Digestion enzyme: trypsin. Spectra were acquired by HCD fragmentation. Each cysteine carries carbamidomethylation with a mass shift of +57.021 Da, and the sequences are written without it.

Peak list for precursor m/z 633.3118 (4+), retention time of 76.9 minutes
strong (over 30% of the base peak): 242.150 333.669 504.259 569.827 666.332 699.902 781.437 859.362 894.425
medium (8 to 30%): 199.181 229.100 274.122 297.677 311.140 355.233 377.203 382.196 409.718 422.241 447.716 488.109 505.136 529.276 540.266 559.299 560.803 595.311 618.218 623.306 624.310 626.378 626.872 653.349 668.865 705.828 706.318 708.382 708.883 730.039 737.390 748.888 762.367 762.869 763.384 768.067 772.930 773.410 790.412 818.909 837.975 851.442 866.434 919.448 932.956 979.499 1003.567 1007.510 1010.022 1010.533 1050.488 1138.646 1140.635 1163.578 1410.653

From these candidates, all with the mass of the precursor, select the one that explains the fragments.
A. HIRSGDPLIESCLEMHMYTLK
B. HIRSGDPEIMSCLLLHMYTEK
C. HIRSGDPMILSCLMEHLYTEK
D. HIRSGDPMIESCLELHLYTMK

Answer: C
Series b and y, matched ions: 5 for A, 7 for B, 21 for C and 11 for D.

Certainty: very strong, 99%
Fragment annotation: y3 377.203 | y4 540.266 | y5 653.349 | y6 790.412 | y7 919.448 | y8 1050.488 | y9 1163.578 | y11 1410.653 | y11^2+ 705.828 | y12^2+ 762.367 | y13^2+ 818.909 | y15^2+ 932.956 | b6 666.332 | b6^2+ 333.669 | b7 763.384 | b7^2+ 382.196 | b8 894.425 | b8^2+ 447.716 | b9 1007.510 | b9^2+ 504.259 | b10^2+ 560.803 | b11-H2O^2+ 595.311 | a8 866.434 | PM internal 229.100 | CL internal 274.122 | y12^2+ isotope 762.869
Probable second peptide in the scan: IQLCDNDIYFIPRNVIHQFK (4+), giving b2 242.150 | b3 355.233 | y3 422.241 | y4 559.299 | b7 859.362 | y9 1138.646